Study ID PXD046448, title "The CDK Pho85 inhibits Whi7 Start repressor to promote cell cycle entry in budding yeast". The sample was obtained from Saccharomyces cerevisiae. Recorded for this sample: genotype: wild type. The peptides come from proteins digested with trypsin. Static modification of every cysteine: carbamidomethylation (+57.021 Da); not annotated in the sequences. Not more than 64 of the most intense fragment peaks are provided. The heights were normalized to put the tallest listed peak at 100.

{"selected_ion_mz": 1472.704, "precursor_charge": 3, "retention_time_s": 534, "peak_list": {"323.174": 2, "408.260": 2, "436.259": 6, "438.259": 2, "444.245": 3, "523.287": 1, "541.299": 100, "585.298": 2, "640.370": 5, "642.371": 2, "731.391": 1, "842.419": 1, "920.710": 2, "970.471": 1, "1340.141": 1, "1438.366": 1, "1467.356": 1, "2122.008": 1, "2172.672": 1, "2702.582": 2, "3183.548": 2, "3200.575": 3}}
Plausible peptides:
* AATAAAQQQQQQQQQQQQQQQQHQTQSISNDMQVPPQIS at M+1 - 0.30
* AATAAAQQQQQQQQQQQQQQQQHQTQSISN[Deamidated]DMQVPPQIS - 0.05
Explained peaks (first sequence): {"444.25": "y4", "541.30": "y5", "640.37": "y6", "585.30": "b7", "2122.01": "b19", "3200.58": "b28", "523.29": "y5-H2O", "3183.55": "b28-NH3", "323.17": "PPQ internal", "436.26": "PPQI internal"}